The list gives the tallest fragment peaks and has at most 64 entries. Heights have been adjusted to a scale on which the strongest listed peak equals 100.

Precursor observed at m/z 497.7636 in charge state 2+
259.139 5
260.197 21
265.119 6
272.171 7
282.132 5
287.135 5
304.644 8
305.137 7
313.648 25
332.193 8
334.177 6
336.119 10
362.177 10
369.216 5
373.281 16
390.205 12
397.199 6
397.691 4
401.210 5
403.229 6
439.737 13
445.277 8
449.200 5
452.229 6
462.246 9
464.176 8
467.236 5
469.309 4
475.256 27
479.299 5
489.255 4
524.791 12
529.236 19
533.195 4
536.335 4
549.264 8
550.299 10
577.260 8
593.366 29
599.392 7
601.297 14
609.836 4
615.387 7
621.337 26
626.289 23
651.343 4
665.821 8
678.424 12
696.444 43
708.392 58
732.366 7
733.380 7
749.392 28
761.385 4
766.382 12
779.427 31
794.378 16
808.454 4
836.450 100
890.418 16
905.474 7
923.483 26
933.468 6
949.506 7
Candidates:
1) ASGADGYILK (prob. 0.99)
Formula: C44H71N11O15
Theoretical neutral mass: 993.5131 Da
Bond coverage: 7 of 9
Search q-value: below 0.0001
Species: Myxococcus xanthus
Precursor neutral mass: 993.513 Da
Residues whose order the peaks leave open: G6-Y7, L9-K10
What each peak is: 260.20 (y2), 373.28 (y3), 593.37 (y5), 708.39 (y6), 779.43 (y7), 836.45 (y8), 923.48 (y9), 462.25 (y9++), 287.14 (b4), 905.47 (y9-H2O), 259.14 (a4), 489.26 (p-NH3++), 334.18 (internal GYI), 336.12 (internal DGY), 449.20 (internal DGYI)
Likely co-fragmented peptide: QRDEPPAPTPIIR [z=3] - 529.24 (b4), 626.29 (b5), 696.44 (y6), 794.38 (b7)

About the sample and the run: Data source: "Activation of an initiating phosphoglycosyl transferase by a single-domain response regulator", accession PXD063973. Sample origin: Myxococcus xanthus DK 1622. Recorded for this sample: strain: DK1622 background; material: cells. Proteolysis: trypsin. Run on Orbitrap Exploris 480, fragmented with HCD.